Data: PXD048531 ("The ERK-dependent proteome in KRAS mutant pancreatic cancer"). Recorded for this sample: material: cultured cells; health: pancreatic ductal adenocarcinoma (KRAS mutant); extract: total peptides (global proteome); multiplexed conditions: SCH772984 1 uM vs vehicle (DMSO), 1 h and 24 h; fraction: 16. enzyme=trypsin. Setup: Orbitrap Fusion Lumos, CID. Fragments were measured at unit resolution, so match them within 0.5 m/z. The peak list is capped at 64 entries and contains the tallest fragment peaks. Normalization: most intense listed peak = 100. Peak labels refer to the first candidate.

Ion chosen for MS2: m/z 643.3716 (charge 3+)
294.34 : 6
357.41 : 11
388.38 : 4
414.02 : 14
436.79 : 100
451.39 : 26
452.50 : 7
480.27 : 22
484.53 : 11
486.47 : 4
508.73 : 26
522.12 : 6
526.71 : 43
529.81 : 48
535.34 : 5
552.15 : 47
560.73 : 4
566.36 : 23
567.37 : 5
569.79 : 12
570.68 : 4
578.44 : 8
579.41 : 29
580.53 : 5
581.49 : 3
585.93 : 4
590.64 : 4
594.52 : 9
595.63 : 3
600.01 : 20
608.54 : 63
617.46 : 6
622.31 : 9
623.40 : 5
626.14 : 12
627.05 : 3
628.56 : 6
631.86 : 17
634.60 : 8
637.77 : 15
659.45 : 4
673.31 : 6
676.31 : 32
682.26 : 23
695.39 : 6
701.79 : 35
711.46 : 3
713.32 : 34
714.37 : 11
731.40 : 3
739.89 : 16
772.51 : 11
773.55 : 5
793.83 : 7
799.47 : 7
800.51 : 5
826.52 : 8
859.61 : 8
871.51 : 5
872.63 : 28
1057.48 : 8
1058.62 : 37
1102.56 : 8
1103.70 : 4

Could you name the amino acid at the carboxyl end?
Lysine [K].

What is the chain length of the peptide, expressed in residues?
11 residues.

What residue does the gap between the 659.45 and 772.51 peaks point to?
The step is 113.06; leucine or isoleucine (L/I) has residue mass 113.08 and matches it.

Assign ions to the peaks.
y3(2+) 357.41, y4(2+) 414.02, y1 451.39, y1+i 452.50, y6(2+) 535.34, b7(2+) 552.15, y2 566.36, y2+i 567.37, y7-H2O(2+) 569.79, b8(2+) 608.54, prec-H2O(3+) 637.77, b3 659.45, b9(2+) 682.26, y3-H2O 695.39, y3 713.32, y3+i 714.37, b10(2+) 739.89, b4 772.51, b4+i 773.55, y4 826.52, b5 859.61, b7 1102.56, b7+i 1103.70

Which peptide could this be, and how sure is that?
1) [TMTpro]-LQLLSNEIM[Oxidation]DK[TMTpro] [0.99]

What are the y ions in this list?
y1, y2, y3, y4 and y6.

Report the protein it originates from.
Centromere protein F (CENPF, P49454), residues 739 to 749.